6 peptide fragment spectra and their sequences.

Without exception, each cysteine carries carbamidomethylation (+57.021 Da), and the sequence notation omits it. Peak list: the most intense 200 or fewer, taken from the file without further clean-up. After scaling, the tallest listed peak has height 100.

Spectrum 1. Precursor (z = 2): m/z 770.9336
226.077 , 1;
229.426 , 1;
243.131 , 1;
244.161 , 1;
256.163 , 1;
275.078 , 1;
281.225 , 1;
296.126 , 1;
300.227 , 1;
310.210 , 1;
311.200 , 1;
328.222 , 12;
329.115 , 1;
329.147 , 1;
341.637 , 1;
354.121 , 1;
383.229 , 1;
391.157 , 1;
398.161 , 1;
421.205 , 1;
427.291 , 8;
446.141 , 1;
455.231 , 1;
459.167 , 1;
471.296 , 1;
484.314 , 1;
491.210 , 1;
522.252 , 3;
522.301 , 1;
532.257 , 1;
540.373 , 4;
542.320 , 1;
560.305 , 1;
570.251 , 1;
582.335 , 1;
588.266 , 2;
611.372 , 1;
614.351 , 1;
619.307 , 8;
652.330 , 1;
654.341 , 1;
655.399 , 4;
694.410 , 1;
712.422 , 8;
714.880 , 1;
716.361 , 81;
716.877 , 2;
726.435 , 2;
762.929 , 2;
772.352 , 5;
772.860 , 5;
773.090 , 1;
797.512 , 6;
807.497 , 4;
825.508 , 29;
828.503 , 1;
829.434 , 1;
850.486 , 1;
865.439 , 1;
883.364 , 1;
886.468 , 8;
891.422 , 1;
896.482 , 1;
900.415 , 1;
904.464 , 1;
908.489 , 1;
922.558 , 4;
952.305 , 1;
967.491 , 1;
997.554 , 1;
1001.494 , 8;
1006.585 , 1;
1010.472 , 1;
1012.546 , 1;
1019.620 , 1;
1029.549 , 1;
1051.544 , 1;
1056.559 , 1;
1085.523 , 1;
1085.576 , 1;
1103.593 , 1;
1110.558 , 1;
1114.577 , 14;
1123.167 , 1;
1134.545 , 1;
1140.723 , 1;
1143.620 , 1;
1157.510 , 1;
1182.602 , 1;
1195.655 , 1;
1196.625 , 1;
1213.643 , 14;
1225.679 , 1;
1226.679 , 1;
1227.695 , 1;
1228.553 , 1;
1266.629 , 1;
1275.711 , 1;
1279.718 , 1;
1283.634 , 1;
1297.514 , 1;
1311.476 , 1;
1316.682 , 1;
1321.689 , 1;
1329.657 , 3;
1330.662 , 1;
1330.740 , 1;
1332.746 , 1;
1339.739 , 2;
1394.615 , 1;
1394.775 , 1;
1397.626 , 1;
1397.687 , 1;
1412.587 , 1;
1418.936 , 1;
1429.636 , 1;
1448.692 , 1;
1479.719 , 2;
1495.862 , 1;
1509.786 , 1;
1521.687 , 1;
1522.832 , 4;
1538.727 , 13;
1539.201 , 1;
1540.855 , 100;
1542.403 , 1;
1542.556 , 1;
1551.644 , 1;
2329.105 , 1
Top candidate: LK[+86.0368]VLDGIPPPYDK
How sure: 85%
Alternative assignments: -
Share of listed intensity explained: 78%
Cleavages seen: 9 of 12
Labelled peaks: 522.252 is y4, 619.307 is y5, 716.361 is y6, 886.468 is y8, 1001.494 is y9, 1114.577 is y10, 1213.643 is y11, 328.222 is b2, 427.291 is b3, 540.373 is b4, 655.399 is b5, 712.422 is b6, 825.508 is b7, 922.558 is b8, 1019.620 is b9, 1279.718 is b11, 1196.625 is y11-NH3, 310.210 is b2-H2O, 694.410 is b6-H2O, 807.497 is b7-H2O, 300.227 is a2, 797.512 is a7, 1540.855 is precursor, 455.231 is internal-PPPY, 542.320 is internal-K[+86.0368]VLD, 570.251 is internal-PPPYD

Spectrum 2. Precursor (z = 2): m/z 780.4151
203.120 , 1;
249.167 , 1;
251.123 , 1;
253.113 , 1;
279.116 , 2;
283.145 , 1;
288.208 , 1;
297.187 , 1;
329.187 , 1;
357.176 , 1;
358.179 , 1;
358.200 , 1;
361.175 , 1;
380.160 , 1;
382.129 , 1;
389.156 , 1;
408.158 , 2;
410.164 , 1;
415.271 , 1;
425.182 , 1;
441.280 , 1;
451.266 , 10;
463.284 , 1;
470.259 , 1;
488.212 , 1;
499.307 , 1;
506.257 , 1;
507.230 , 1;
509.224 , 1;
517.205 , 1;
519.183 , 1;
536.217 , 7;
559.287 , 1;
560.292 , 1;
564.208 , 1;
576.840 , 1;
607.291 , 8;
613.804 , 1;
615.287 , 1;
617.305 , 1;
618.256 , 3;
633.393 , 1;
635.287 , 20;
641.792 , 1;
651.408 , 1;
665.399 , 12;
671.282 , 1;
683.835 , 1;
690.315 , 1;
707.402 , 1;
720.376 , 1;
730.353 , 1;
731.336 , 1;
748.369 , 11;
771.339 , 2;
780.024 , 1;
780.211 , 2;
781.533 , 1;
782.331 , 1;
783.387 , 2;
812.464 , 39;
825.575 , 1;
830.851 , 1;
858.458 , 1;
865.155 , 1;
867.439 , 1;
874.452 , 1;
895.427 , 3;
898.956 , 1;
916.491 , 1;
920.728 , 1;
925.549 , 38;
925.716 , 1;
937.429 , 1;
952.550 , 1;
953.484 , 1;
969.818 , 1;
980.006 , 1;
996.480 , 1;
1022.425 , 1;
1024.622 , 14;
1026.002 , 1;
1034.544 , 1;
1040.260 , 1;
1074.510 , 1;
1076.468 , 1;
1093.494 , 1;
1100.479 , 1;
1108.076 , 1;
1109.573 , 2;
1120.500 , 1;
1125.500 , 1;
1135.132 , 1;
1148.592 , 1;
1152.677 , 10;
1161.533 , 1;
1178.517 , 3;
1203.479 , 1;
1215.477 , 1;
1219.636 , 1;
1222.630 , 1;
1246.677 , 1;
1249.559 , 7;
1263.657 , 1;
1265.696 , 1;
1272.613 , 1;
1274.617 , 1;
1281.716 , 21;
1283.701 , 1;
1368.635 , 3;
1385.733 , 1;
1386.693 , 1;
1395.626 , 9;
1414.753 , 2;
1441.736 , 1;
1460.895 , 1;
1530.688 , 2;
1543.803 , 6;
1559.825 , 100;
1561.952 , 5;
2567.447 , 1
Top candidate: FMEQVIFK[+86.0368]YLR
How sure: 90%
Alternative assignments: -
Share of listed intensity explained: 75%
Cleavages seen: 7 of 10
Labelled peaks: 451.266 is y3, 665.399 is y4, 812.464 is y5, 925.549 is y6, 463.284 is y6++, 1024.622 is y7, 1152.677 is y8, 576.840 is y8++, 1281.716 is y9, 279.116 is b2, 408.158 is b3, 536.217 is b4, 635.287 is b5, 748.369 is b6, 895.427 is b7, 1109.573 is b8, 519.183 is b4-NH3, 618.256 is b5-NH3, 730.353 is b6-H2O, 731.336 is b6-NH3, 251.123 is a2, 380.160 is a3, 607.291 is a5, 720.376 is a6, 867.439 is a7, 1559.825 is precursor, 357.176 is internal-EQV, 470.259 is internal-EQVI

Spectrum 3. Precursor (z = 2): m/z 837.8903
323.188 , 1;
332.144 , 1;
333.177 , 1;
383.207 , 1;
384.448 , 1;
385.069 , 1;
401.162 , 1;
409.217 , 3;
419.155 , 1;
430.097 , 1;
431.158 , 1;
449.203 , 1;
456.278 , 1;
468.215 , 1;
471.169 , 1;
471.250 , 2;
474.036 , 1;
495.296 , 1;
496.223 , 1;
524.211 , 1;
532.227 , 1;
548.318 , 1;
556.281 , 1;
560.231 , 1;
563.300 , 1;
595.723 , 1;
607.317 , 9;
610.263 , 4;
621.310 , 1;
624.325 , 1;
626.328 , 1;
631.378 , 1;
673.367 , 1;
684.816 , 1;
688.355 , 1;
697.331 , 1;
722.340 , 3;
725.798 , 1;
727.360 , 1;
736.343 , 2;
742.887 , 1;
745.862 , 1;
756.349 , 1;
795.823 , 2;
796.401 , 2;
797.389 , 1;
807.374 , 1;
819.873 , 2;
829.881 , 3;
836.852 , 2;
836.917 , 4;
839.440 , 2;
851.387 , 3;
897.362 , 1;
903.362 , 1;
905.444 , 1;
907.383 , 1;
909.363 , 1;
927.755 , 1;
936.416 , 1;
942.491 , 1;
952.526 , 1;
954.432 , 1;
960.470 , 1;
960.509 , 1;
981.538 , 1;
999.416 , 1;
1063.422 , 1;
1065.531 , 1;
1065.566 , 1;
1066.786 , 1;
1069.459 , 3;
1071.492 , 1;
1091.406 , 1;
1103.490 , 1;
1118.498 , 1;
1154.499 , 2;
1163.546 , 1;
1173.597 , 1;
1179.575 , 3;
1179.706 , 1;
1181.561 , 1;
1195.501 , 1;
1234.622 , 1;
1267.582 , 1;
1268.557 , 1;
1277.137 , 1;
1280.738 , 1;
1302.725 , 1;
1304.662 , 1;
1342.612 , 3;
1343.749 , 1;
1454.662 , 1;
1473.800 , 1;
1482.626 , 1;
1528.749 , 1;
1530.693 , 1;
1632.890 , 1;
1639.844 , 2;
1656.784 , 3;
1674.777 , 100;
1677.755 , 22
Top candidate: FGQYNK[+86.0368]EDPTSFR
How sure: 90%
Alternative assignments: -
Share of listed intensity explained: 57%
Cleavages seen: 7 of 12
Labelled peaks: 409.217 is y3, 607.317 is y5, 722.340 is y6, 851.387 is y7, 1065.531 is y8, 1179.575 is y9, 1342.612 is y10, 496.223 is b4, 610.263 is b5, 807.374 is b6-NH3, 936.416 is b7-NH3, 468.215 is b7-H2O++, 1482.626 is b12-H2O, 1674.777 is precursor

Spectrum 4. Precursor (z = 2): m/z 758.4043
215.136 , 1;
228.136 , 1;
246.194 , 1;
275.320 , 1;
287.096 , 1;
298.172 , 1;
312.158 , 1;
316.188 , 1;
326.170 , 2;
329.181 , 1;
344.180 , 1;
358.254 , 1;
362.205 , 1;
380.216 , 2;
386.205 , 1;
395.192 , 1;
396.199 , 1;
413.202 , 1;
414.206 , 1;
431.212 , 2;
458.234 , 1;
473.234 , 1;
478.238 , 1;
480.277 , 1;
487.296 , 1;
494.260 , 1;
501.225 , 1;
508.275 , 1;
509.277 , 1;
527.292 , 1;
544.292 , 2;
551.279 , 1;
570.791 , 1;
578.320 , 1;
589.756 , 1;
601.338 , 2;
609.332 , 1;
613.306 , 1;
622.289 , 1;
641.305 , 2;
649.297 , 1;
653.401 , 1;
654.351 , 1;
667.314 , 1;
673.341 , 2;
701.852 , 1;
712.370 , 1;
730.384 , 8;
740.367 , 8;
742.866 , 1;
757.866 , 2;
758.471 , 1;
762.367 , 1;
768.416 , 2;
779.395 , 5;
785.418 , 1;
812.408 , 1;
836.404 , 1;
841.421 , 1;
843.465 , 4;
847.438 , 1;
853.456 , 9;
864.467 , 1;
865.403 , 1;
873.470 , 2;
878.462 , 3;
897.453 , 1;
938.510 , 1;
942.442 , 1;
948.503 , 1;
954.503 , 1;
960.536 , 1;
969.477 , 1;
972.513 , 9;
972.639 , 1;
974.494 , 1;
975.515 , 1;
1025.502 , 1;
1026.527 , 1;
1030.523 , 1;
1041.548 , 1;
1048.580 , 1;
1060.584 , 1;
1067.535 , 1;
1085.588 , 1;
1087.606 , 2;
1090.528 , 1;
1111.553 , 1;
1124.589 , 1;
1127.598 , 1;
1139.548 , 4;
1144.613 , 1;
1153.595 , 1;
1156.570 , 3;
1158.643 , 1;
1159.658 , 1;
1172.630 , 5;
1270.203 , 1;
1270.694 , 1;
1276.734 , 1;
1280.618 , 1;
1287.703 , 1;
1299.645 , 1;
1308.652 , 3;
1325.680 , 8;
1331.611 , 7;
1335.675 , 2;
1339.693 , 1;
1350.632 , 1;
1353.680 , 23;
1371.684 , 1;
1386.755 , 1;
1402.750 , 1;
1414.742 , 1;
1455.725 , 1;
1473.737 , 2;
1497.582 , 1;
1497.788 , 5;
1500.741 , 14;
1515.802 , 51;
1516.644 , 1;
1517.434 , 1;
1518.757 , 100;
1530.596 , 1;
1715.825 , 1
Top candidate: EK[+86.0368]SIEIENLQAR
How sure: 90%
Alternative assignments: -
Share of listed intensity explained: 29%
Cleavages seen: 8 of 11
Labelled peaks: 487.296 is y4, 601.338 is y5, 730.384 is y6, 843.465 is y7, 972.513 is y8, 1085.588 is y9, 1172.630 is y10, 1386.755 is y11, 344.180 is b2, 431.212 is b3, 544.292 is b4, 673.341 is b5, 458.234 is b7++, 712.370 is y6-H2O, 954.503 is y8-H2O, 478.238 is y8-NH3++, 326.170 is b2-H2O, 413.202 is b3-H2O, 768.416 is b6-H2O, 897.453 is b7-H2O, 1124.589 is b9-H2O, 316.188 is a2, 1515.802 is precursor

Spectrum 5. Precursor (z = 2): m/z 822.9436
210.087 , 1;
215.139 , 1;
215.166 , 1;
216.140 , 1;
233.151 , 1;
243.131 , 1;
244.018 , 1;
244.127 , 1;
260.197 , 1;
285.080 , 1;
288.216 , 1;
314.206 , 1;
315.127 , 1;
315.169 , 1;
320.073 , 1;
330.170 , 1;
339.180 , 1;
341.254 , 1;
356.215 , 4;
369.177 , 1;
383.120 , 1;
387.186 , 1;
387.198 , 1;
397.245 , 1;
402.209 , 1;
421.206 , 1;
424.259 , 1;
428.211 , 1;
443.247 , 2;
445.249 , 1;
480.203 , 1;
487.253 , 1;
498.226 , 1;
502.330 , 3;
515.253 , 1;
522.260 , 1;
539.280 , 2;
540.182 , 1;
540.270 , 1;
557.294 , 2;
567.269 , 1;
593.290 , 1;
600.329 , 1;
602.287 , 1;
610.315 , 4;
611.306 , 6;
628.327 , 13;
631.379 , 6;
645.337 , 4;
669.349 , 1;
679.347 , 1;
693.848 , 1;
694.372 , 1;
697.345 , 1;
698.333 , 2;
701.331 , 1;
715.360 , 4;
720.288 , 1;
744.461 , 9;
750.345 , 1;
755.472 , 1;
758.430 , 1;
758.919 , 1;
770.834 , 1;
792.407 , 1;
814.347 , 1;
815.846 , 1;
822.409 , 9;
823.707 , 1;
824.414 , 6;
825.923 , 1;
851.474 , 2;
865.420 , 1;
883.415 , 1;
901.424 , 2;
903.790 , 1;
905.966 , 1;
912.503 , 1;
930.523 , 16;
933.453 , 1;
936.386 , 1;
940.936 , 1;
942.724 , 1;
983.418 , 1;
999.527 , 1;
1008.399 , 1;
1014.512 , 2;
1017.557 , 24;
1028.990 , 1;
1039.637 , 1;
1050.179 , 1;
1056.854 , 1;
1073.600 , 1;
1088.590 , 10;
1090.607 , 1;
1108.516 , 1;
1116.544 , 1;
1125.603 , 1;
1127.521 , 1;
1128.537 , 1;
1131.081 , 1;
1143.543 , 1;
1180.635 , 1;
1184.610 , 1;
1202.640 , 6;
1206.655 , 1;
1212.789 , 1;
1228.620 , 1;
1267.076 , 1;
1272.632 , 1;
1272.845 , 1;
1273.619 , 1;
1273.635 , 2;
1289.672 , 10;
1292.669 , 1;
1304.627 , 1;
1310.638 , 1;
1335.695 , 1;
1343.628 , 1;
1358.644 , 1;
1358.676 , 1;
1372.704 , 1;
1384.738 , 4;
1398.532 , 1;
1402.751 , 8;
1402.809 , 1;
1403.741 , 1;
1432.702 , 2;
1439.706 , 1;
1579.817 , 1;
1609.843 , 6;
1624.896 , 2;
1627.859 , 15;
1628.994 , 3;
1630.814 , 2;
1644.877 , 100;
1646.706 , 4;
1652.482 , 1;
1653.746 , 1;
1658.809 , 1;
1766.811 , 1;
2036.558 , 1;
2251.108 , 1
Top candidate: ELISNASDALEK[+86.0368]LR
How sure: 90%
Alternative assignments: -
Share of listed intensity explained: 69%
Cleavages seen: 11 of 13
Labelled peaks: 502.330 is y3, 631.379 is y4, 744.461 is y5, 930.523 is y7, 1017.557 is y8, 1088.590 is y9, 1202.640 is y10, 1289.672 is y11, 645.337 is y11++, 1402.751 is y12, 758.430 is y13++, 243.131 is b2, 356.215 is b3, 443.247 is b4, 557.294 is b5, 628.327 is b6, 715.360 is b7, 901.424 is b9, 1014.512 is b10, 1143.543 is b11, 679.347 is b12++, 912.503 is y7-H2O, 999.527 is y8-H2O, 1184.610 is y10-H2O, 1272.632 is y11-NH3, 1384.738 is y12-H2O, 539.280 is b5-H2O, 540.270 is b5-NH3, 610.315 is b6-H2O, 611.306 is b6-NH3, 697.345 is b7-H2O, 698.333 is b7-NH3, 883.415 is b9-H2O, 215.139 is a2, 1644.877 is precursor, 314.206 is internal-LIS, 387.186 is internal-SDAL, 1273.635 is y11-NH3 isotope

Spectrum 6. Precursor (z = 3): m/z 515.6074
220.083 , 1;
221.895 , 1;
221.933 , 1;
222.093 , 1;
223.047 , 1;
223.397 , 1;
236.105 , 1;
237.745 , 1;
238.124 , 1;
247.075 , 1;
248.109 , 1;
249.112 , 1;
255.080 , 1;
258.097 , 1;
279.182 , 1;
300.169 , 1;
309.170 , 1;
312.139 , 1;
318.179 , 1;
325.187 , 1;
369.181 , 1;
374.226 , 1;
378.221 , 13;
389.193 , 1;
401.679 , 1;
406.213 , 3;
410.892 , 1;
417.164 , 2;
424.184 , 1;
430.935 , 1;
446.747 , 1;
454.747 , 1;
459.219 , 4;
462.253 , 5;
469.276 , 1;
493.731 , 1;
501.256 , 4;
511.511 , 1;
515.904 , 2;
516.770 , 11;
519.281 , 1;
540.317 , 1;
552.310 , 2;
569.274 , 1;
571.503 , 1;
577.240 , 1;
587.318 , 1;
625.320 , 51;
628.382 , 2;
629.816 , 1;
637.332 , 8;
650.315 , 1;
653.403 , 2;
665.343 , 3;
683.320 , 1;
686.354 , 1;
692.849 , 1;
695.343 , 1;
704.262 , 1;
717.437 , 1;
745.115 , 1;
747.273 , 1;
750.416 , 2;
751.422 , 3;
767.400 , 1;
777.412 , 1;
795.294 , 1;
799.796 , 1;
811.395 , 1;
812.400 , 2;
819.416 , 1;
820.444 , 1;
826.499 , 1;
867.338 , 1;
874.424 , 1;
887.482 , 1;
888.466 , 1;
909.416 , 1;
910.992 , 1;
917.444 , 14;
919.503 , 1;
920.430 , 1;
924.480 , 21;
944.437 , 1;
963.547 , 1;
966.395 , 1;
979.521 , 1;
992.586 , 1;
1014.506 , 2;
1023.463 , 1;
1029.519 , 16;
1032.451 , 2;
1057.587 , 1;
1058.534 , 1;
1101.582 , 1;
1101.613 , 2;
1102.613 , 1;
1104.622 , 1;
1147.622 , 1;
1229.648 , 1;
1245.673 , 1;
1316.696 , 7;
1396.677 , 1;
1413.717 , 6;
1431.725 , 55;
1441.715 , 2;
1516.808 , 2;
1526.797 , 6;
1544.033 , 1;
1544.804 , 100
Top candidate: LDSQK[+86.0368]HIDFSLR
How sure: 85%
Alternative assignments: -
Share of listed intensity explained: 44%
Cleavages seen: 6 of 11
Labelled peaks: 637.332 is y5, 750.416 is y6, 887.482 is y7, 1101.613 is y8, 1316.696 is y10, 1431.725 is y11, 454.747 is b7++, 1413.717 is y11-H2O, 1544.804 is precursor, 1102.613 is y8 isotope

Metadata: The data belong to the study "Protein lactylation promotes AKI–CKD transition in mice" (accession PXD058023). Origin (species): Mus musculus. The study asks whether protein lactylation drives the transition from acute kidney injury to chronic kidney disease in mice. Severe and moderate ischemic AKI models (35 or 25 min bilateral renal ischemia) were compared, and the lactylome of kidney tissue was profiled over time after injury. enzyme=trypsin. The instrument used was timsTOF Pro. Fragment m/z values are singly charged equivalents where a charge could be assigned, and as recorded otherwise.